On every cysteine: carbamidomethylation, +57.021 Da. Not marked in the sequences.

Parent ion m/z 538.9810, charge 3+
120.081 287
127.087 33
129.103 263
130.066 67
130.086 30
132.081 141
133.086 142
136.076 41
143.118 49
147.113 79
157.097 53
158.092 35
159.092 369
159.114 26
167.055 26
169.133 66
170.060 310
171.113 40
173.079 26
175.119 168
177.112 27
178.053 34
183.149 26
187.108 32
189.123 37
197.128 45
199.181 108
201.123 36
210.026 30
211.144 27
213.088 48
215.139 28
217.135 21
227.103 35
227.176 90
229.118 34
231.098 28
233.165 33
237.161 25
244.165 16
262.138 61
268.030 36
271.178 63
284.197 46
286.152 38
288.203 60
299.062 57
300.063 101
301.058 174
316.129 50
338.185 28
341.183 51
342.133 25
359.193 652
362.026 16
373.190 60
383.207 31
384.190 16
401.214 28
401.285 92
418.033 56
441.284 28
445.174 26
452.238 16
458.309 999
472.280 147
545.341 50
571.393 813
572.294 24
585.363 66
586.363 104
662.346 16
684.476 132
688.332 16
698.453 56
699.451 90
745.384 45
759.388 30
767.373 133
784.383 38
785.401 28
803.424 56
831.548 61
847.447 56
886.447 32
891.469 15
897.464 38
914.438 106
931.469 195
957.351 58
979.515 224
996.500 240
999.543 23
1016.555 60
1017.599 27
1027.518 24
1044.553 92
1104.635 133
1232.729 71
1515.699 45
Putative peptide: WPVKSADFLLGLLR - 0.90
Modified residues: none
Calculated monoisotopic mass: 1613.9293 Da
Backbone bonds with an ion: 9 of 13
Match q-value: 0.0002
Precursor neutral mass: 1613.921 Da
Order not shown by the fragments: W1-V3, S5-D7
Explained peaks: [(175.12, "y(1)"), (288.20, "y(2)"), (401.29, "y(3)"), (458.31, "y(4)"), (571.39, "y(5)"), (684.48, "y(6)"), (831.55, "y(7)"), (1104.64, "y(10)"), (1232.73, "y(11)"), (383.21, "b(3)"), (931.47, "b(8)"), (1044.55, "b(9)"), (158.09, "y(1)-NH3"), (271.18, "y(2)-NH3"), (441.28, "y(4)-NH3"), (767.37, "b(7)-NH3"), (384.19, "b(7)-NH3^2+"), (914.44, "b(8)-NH3"), (1027.52, "b(9)-NH3"), (1016.56, "a(9)"), (143.12, "internal-LG-CO"), (169.13, "internal-PV-CO"), (171.11, "internal-LG"), (197.13, "internal-PV"), (199.18, "internal-LL-CO"), (227.18, "internal-LL"), (284.20, "internal-LLG"), (120.08, "immonium F"), (159.09, "immonium W")]

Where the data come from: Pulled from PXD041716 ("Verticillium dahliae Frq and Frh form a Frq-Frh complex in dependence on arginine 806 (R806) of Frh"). The sample derives from Verticillium dahliae JR2. The sample: strain: JR2; material: mycelium; medium: simulated xylem medium; time: 2 days; extract: GFP pull-down eluate. The protease here was trypsin. Recorded on Q Exactive HF. Note that fragments of known charge are reported as if singly charged.